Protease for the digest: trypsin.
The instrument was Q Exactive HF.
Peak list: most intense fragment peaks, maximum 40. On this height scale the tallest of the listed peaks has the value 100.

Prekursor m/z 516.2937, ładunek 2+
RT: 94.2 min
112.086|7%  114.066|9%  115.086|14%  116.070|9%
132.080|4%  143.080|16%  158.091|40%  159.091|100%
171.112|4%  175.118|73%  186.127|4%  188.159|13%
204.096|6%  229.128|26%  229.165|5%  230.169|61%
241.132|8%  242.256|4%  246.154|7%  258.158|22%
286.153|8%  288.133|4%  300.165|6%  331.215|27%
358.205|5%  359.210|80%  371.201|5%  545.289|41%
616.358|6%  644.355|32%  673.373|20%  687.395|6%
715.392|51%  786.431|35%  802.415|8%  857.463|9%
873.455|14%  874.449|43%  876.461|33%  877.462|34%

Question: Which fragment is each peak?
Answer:
ion	m/z
y1 +R	175.118
y2 +A	246.154
y6	673.373
b1 +(tmt)-E	359.210
b2 +W	545.289
b3 +V	644.355
b4 +A	715.392
b5 +A	786.431
b6 +A	857.463
y1-NH3	158.091
y2-NH3	229.128
y3-NH3	300.165
y4-NH3	371.201
a1	331.215
a3	616.358
a4	687.395
int. AA-CO	115.086
int. AA	143.080
int. VA	171.112
int. WV-CO	258.158
int. WV	286.153
imm(R-NH3)	112.086
imm(W)	159.091
whole tag	230.169

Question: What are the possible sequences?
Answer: (tmt)-EWVAAAR (confidence 0.98)

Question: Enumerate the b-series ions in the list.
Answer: b1, b2, b3, b4, b5 and b6.

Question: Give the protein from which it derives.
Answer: Dipeptidyl peptidase 2 (Dpp7, Q9ET22, Mus musculus), residues 481 to 487 (other genes whose proteins hold it: 1).